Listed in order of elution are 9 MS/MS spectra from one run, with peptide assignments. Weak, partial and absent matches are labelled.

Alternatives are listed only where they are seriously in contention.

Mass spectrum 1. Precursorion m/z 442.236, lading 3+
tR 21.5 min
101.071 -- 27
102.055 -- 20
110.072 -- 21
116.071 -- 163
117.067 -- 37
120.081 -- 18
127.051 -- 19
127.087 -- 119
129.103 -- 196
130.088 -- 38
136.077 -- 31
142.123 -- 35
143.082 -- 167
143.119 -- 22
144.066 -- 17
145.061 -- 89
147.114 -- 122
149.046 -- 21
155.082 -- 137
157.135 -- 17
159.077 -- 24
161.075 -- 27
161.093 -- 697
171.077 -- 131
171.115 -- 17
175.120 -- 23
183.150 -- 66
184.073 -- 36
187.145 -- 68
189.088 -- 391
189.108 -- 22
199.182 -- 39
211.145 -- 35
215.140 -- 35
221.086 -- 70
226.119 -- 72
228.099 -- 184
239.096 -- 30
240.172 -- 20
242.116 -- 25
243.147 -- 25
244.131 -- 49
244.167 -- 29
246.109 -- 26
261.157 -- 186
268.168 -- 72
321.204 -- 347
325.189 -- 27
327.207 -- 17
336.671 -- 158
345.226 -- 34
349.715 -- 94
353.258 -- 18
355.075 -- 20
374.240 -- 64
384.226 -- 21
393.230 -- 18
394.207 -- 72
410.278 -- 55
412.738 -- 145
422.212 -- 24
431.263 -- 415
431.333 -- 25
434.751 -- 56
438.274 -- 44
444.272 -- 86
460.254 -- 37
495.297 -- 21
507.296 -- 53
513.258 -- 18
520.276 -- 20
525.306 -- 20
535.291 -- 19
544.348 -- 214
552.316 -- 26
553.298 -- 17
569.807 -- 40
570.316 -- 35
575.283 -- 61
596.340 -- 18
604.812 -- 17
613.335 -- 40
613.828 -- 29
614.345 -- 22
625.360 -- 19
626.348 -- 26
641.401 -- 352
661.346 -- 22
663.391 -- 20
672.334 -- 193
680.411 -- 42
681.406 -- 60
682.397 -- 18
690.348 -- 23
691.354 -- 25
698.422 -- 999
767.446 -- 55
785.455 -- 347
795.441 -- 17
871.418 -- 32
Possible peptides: none found

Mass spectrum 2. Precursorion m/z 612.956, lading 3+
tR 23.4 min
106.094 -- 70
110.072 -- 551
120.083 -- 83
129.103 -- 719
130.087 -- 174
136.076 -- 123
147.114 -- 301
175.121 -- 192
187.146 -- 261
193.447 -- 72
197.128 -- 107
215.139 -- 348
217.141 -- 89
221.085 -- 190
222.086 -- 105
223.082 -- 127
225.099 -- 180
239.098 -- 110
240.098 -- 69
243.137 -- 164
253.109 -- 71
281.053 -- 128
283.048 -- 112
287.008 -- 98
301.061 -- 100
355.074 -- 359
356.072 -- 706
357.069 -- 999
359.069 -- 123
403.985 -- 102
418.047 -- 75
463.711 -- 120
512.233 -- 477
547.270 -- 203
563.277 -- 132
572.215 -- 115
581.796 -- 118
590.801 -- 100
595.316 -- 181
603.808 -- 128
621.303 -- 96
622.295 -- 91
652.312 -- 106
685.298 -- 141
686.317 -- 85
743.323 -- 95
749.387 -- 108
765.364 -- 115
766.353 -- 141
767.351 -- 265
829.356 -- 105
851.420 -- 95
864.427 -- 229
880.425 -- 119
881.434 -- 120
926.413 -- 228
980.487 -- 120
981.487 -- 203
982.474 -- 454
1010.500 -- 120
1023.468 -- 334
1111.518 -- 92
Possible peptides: {"HSAM[+15.9949]ELKPPSMASYDR selected as M+1": 0.99}
Mods: oxidation on M4; Formula: C77H122N22O26S2; Matched intensity: 23%; Bond coverage: 8 of 15; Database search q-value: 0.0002
Fragment assignments:
y1: 175.121
y7: 829.356
y8: 926.413
y8^2: 463.711
y9: 1023.468
y9^2: 512.233
b2: 225.099
b4^2: 222.086
b5: 572.215
b6: 685.298
b6-CH4SO: 621.303
immonium H: 110.072
immonium Y: 136.076

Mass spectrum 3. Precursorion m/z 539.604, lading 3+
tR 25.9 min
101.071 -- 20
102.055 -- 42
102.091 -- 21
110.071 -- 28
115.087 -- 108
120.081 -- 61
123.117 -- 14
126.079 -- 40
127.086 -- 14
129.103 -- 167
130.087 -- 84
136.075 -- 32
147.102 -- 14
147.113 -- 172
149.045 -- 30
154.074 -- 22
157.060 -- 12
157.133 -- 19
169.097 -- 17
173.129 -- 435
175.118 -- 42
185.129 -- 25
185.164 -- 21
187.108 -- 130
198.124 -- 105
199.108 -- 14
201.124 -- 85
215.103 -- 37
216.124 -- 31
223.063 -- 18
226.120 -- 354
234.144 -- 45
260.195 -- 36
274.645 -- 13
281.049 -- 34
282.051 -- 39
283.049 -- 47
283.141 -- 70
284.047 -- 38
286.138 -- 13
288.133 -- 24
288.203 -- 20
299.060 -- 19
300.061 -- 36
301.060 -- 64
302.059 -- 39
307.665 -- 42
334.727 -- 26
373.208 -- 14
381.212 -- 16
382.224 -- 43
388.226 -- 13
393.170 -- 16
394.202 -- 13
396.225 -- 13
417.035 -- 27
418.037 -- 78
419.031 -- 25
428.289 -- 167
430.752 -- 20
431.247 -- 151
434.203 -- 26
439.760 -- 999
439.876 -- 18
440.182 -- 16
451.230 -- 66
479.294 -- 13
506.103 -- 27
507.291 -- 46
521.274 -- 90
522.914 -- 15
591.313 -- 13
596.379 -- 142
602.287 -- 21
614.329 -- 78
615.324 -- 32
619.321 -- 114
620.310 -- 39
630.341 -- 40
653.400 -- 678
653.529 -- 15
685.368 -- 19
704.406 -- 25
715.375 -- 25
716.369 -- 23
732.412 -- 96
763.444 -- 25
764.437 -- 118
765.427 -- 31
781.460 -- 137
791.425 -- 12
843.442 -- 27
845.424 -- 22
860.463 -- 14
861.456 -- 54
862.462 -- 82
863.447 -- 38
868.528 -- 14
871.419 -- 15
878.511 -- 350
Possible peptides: no confident match

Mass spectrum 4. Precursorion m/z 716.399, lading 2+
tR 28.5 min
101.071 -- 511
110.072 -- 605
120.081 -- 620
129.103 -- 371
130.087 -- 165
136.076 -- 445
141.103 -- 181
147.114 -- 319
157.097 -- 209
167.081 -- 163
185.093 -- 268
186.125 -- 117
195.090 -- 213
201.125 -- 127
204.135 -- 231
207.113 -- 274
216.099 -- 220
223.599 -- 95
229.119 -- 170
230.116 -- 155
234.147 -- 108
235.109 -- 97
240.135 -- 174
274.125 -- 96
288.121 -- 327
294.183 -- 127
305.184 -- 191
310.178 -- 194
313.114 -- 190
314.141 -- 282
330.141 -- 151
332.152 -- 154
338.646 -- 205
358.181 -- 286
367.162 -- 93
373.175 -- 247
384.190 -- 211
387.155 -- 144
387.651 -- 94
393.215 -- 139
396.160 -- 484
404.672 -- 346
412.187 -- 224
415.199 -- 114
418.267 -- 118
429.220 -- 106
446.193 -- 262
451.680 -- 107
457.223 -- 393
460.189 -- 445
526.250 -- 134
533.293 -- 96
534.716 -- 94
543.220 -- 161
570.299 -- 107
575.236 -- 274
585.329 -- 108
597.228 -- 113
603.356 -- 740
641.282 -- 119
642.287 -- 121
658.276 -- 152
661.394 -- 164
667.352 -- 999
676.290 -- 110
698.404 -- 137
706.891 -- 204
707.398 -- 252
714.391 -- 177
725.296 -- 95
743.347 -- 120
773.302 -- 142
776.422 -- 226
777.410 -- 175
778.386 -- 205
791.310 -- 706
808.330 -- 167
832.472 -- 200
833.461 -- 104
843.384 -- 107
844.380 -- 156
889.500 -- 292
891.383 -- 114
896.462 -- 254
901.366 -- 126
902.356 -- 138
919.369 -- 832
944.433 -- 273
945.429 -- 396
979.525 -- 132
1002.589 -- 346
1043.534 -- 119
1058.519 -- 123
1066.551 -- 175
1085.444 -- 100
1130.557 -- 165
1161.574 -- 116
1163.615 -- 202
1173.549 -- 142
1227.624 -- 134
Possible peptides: {"QSNVLLDKDITGK selected as M+1": 0.99}
Mods: none; Formula: C61H107N17O22; Matched intensity: 20%; Bond coverage: 11 of 12; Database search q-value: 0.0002
Fragment assignments:
y1: 147.114
y2: 204.135
y3: 305.184
y4: 418.267
y5: 533.293
y6: 661.394
y7: 776.422
y8: 889.500
y9: 1002.589
b2: 216.099
b3: 330.141
b4: 429.220
y1-H2O: 129.103
y1-NH3: 130.087
y2-H2O: 186.125
b3-NH3: 313.114
b4-NH3: 412.187
a1: 101.071
precursor-H2O^2: 706.891
precursor-NH3^2: 707.398

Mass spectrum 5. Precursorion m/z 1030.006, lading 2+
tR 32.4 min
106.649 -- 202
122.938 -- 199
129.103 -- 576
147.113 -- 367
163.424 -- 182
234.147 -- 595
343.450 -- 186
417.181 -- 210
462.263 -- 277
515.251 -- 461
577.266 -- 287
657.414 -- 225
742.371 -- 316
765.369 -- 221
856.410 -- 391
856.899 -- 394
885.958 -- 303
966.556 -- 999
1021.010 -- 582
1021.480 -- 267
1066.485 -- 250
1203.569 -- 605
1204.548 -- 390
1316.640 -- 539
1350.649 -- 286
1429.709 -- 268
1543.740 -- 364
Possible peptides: {"DGDKVNLLHDSVTSDDISK selected as M+1": 0.99}
Mods: none; Formula: C85H140N24O35; Matched intensity: 58%; Bond coverage: 10 of 18; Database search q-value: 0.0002
Fragment assignments:
y1: 147.113
y2: 234.147
y4: 462.263
y7: 765.369
y10: 1066.485
y11: 1203.569
y12: 1316.640
y13: 1429.709
y14: 1543.740
y16^2: 885.958
b5: 515.251
b7: 742.371
y1-H2O: 129.103
precursor-NH3^2: 1021.010

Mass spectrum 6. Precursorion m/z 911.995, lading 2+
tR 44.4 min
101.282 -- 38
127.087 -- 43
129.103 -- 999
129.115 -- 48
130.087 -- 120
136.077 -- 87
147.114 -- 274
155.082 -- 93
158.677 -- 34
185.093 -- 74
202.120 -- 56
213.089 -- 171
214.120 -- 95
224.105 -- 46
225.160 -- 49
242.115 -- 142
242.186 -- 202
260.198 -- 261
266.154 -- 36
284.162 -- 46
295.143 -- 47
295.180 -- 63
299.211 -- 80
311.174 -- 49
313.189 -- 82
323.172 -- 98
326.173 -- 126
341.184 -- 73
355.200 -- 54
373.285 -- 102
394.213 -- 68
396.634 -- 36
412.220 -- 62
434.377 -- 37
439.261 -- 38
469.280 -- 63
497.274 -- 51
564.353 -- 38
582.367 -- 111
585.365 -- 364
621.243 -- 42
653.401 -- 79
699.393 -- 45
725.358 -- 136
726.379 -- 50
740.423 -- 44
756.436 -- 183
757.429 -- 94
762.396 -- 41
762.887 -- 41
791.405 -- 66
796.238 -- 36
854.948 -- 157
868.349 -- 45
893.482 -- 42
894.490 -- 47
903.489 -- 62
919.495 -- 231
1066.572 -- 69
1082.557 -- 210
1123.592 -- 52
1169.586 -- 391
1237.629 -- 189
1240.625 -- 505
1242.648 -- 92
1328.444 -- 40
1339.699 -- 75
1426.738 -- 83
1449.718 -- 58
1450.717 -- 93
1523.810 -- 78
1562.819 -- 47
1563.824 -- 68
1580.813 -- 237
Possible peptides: {"LKGPSVASYYGNPDILK selected as M+1": 0.99}
Mods: none; Formula: C84H132N20O25; Matched intensity: 82%; Bond coverage: 15 of 16; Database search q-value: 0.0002
Fragment assignments:
y1: 147.114
y2: 260.198
y3: 373.285
y5: 585.365
y6: 699.393
y7: 756.436
y8: 919.495
y9: 1082.557
y10: 1169.586
y11: 1240.625
y12: 1339.699
y13: 1426.738
y14: 1523.810
y14^2: 762.396
y15: 1580.813
y16^2: 854.948
b2: 242.186
b3: 299.211
b6: 582.367
b7: 653.401
b8: 740.423
b9: 903.489
b10: 1066.572
b11: 1123.592
b12: 1237.629
b14: 1449.718
b14^2: 725.358
b15: 1562.819
y1-H2O: 129.103
y1-NH3: 130.087
b2-NH3: 225.160
b6-H2O: 564.353
internal GP-CO: 127.087
internal GP: 155.082
internal PS: 185.093
internal PD: 213.089
internal GPS-H2O: 224.105
internal GPS: 242.115
internal PSV-H2O: 266.154
internal PSV: 284.162
internal PDI: 326.173
internal GPSV: 341.184
internal PSVA: 355.200
internal PDIL: 439.261
immonium Y: 136.077
b14+i: 1450.717
b15+i: 1563.824

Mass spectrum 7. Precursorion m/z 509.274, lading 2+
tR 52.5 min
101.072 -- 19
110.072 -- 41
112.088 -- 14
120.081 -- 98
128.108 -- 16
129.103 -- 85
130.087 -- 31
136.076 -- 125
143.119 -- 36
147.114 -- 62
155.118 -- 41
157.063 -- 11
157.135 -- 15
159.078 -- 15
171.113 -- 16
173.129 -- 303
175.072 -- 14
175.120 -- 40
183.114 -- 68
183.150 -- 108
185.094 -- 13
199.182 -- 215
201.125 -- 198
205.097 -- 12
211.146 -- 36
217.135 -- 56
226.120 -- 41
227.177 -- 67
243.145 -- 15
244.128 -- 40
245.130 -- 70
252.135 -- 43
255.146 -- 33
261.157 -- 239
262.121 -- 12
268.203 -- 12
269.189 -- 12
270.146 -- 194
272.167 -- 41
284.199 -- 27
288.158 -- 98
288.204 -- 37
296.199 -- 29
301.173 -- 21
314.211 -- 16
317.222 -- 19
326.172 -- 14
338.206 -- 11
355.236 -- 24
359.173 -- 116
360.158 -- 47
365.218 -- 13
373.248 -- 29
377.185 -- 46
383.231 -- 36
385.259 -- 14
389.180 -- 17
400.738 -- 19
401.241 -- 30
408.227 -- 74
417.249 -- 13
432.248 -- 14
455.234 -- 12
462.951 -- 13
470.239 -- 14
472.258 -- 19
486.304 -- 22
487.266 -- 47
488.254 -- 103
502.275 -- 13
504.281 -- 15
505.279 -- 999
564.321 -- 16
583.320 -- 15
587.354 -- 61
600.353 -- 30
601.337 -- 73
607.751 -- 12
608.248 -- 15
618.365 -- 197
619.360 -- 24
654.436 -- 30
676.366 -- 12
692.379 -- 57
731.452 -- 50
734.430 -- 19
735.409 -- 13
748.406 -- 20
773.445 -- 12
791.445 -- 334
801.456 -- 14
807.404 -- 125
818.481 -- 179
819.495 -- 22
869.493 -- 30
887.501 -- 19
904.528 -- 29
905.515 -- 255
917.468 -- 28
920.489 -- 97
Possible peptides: {"PLDQFEIR": 0.90}
Mods: none; Formula: C46H72N12O14; Matched intensity: 11%; Bond coverage: 7 of 7; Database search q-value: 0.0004
Fragment assignments:
y1: 175.120
y2: 288.204
y3: 417.249
y4: 564.321
y5: 692.379
y6: 807.404
y7: 920.489
b2: 211.146
b3: 326.172
a2: 183.150
immonium Q: 101.072
immonium R-NH3: 112.088
immonium F: 120.081

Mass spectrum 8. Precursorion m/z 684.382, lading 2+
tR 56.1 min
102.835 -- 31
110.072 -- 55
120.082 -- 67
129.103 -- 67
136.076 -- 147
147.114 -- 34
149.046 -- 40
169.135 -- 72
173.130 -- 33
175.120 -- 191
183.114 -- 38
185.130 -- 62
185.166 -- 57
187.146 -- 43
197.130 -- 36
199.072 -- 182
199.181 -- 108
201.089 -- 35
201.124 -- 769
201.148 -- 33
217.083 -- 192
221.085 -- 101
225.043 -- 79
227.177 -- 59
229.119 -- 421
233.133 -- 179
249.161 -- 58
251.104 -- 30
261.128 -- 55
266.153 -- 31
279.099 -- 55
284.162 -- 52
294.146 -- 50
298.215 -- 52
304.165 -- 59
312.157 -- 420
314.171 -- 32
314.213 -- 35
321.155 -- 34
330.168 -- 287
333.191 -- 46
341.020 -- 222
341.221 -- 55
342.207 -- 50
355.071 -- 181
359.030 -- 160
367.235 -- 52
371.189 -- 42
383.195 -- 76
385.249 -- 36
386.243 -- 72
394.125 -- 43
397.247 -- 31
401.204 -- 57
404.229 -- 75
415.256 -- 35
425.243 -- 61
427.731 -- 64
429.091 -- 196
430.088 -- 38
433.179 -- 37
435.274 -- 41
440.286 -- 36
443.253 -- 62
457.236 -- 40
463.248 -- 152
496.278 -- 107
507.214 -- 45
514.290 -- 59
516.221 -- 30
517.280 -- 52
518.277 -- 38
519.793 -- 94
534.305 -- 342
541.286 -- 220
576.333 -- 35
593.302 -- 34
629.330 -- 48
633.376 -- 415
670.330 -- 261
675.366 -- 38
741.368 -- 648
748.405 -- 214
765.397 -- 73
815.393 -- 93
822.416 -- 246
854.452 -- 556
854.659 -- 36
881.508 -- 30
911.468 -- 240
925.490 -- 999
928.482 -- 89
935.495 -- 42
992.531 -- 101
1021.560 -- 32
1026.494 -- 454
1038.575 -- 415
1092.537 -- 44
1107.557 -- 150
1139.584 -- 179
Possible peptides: {"Q[+0.9840]SIIALAEHAASR": 0.90}
Mods: deamidation on Q1; Formula: C58H98N18O20; Matched intensity: 51%; Bond coverage: 10 of 12
Fragment assignments:
y1: 175.120
y3: 333.191
y4: 404.229
y5: 541.286
y6: 670.330
y7: 741.368
y7^2: 371.189
y8: 854.452
y8^2: 427.731
y9: 925.490
y9^2: 463.248
y10: 1038.575
y10^2: 519.793
y11^2: 576.333
b2: 217.083
b3: 330.168
b4: 443.253
b5: 514.290
b10^2: 518.277
b2-H2O: 199.072
b3-H2O: 312.157
b4-H2O: 425.243
b5-H2O: 496.278
a4: 415.256
precursor-H2O^2: 675.366
internal SI-CO: 173.130
internal SI-H2O: 183.114
internal IA: 185.130
internal II-CO: 199.181
internal AE: 201.089
internal SI: 201.124
internal II: 227.177
internal IIA: 298.215
internal LAE: 314.171
internal SIIA: 385.249
immonium H: 110.072

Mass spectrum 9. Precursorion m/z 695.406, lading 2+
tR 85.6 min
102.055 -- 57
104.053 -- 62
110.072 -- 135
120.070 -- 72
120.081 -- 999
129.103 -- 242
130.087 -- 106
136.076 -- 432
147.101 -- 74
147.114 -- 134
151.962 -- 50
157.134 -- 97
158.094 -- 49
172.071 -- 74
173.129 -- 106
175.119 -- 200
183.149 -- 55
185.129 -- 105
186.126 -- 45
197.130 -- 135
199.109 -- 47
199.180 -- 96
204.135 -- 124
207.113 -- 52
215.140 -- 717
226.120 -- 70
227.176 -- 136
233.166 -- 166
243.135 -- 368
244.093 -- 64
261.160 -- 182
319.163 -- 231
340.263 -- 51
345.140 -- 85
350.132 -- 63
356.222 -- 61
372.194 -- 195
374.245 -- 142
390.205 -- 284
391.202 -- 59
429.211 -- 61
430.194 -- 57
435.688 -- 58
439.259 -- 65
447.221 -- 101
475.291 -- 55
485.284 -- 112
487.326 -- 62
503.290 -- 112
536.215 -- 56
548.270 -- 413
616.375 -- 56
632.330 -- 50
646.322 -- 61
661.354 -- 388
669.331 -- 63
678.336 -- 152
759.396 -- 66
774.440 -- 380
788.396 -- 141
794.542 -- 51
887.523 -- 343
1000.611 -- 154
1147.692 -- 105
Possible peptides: {"EIFLLLITQN[+0.9840]GK": 0.99}
Mods: deamidation on N10; Formula: C65H108N14O19; Matched intensity: 69%; Bond coverage: 10 of 11; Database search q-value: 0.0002
Fragment assignments:
y1: 147.114
y2: 204.135
y3: 319.163
y4: 447.221
y5: 548.270
y6: 661.354
y7: 774.440
y8: 887.523
y9: 1000.611
b2: 243.135
b3: 390.205
b4: 503.290
b5: 616.375
y1-H2O: 129.103
y1-NH3: 130.087
y2-H2O: 186.126
y4-H2O: 429.211
y4-NH3: 430.194
b3-H2O: 372.194
b4-H2O: 485.284
a1: 102.055
a2: 215.140
a4: 475.291
internal LL-CO: 199.180
internal LL: 227.176
internal IF-CO: 233.166
internal QN[+0.9840]: 244.093
internal IF: 261.160
internal LLL: 340.263
internal TQN[+0.9840]: 345.140
internal IFL: 374.245
immonium F: 120.081

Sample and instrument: The sample was obtained from Saccharomyces cerevisiae. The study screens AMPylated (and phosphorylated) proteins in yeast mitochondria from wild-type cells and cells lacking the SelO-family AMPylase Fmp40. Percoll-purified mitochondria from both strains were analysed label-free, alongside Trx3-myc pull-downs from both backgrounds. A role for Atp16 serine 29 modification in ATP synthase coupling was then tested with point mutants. Conditions of this sample: material: mitochondria; genotype: fmp40 deletion; method: Orbitrap Exploris 480, DDA positive mode. The proteins underwent trypsin digestion. The spectra were recorded with HCD fragmentation.